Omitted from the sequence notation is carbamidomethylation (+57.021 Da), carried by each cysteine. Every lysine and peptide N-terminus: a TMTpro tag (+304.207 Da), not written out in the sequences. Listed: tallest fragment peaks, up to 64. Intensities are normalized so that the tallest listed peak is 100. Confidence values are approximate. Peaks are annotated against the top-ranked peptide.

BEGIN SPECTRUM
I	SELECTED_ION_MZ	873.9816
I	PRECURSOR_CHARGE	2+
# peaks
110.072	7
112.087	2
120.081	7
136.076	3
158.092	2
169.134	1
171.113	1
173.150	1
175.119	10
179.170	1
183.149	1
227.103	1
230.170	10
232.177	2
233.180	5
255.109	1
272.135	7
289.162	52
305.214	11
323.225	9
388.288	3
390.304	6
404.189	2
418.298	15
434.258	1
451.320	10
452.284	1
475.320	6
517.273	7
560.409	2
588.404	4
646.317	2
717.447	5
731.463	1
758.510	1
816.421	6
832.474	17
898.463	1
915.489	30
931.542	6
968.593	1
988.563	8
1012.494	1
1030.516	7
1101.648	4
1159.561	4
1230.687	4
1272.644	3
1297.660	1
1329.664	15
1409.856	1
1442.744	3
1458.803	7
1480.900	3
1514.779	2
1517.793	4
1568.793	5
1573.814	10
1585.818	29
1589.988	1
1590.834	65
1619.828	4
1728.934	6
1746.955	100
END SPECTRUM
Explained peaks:
- Imm-R-NH3, 112.087
- y1-NH3, 158.092
- internal-GL, 171.113
- y1, 175.119
- y2-NH3, 272.135
- y2, 289.162
- cleaved tag, 305.214
- a1, 390.304
- y3, 404.189
- b1, 418.298
- b2, 475.320
- y4, 517.273
- a3, 560.409
- b3, 588.404
- y5, 646.317
- b4, 717.447
- y7, 816.421
- b5, 832.474
- y8-NH3, 898.463
- y8, 915.489
- b6, 931.542
- b7, 988.563
- y9, 1030.516
- b8, 1101.648
- y10, 1159.561
- b9, 1230.687
- y11, 1272.644
- y12, 1329.664
- b11, 1458.803
- precursor, 1746.955
What it could be:
1. LGLEDVGIELDNR | almost certain
Modifications: only the fixed ones
Elemental formula: C69[13C]7H128N18[15N]2O26
Calculated monoisotopic mass: 1745.9484 Da
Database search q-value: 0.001
Source protein: Dihydrolipoyl dehydrogenase (DLD, A0A9F5JBR0)
Protein positions: 315-327
Specificity: one end was not made by the enzyme
Residues the ladder does not order: none

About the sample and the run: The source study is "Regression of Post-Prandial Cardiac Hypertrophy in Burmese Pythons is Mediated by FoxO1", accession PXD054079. This sample is of Python bivittatus origin. Experimental condition: material: heart ventricle tissue; mixed: pooled feeding timepoints (TMT multiplex). The sample was digested using trypsin. The measurements were made on Q Exactive HF-X. Multiply charged fragments may be listed at their singly charged m/z, since the data were charge-deconvoluted.